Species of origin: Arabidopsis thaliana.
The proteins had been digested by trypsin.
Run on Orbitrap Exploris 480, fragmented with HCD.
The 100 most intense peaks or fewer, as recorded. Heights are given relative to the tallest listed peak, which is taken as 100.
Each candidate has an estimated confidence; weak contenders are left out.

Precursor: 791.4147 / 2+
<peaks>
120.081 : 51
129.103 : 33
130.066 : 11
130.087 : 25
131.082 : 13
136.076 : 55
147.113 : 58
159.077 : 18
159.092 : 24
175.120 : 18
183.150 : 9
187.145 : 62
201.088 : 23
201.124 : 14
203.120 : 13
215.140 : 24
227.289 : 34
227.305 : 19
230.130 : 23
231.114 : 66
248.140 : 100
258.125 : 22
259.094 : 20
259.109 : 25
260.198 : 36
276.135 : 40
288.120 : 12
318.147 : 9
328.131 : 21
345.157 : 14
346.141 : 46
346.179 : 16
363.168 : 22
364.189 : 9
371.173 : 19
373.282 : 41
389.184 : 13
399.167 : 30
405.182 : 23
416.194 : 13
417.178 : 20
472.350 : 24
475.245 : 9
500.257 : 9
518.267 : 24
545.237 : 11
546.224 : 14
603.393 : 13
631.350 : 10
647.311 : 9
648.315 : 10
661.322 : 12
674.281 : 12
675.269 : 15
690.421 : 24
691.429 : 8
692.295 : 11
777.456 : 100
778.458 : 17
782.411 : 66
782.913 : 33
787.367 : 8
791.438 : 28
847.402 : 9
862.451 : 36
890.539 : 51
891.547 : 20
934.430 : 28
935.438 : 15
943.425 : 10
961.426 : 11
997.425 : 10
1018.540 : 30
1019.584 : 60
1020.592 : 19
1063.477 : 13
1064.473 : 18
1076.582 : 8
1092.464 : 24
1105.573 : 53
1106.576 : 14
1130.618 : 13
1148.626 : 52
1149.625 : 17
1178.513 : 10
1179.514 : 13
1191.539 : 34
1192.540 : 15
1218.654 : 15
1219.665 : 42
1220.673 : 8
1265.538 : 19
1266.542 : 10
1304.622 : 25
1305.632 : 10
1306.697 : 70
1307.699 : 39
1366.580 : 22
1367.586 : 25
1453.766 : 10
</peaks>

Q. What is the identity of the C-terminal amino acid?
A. K (lysine).

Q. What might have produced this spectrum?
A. QFSAEEISSMVLIK
Estimated confidence: 0.99

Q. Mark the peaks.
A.
Imm-F 120.081
y1-18 129.103
y1-17 130.087
internal SA-28 131.082
y1 147.113
internal SA 159.077
internal AE 201.088
internal IS 201.124
a2 248.140
b2-18 258.125
internal EE 259.094
b2-17 259.109
y2 260.198
b2 276.135
internal SAE 288.120
internal SMV 318.147
b3-18 345.157
b3-17 346.141
b3 363.168
y3 373.282
internal SSMV 405.182
b4-18 416.194
b4-17 417.178
y4 472.350
b5-18 545.237
b5-17 546.224
y5 603.393
b6-18 674.281
b6-17 675.269
y6 690.421
y6 M+1 691.429
b6 692.295
y7 777.456
y7 M+1 778.458
parent-18^2 782.411
parent-18^2 M+1 782.913
b7-18 787.367
y8 890.539
y8 M+1 891.547
b9-18 961.426
y9 1019.584
y9 M+1 1020.592
b10-18 1092.464
y10-18 1130.618
y10 1148.626
y10 M+1 1149.625
b11-18 1191.539
b11-18 M+1 1192.540
y11 1219.665
y11 M+1 1220.673
b12-18 1304.622
b12-18 M+1 1305.632
y12 1306.697
y12 M+1 1307.699
y13 1453.766

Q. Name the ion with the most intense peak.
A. m/z 777.456 is due to y7, that is, the last 7 residues (SSMVLIK), charge 1+.

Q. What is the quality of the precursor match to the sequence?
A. That is an error of +1.8 ppm, since the calculated m/z is 791.4133.

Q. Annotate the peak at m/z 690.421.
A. The signal at m/z 690.421 corresponds to y6, namely the last 6 residues (SMVLIK), charge 1+.

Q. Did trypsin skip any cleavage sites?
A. No site was missed.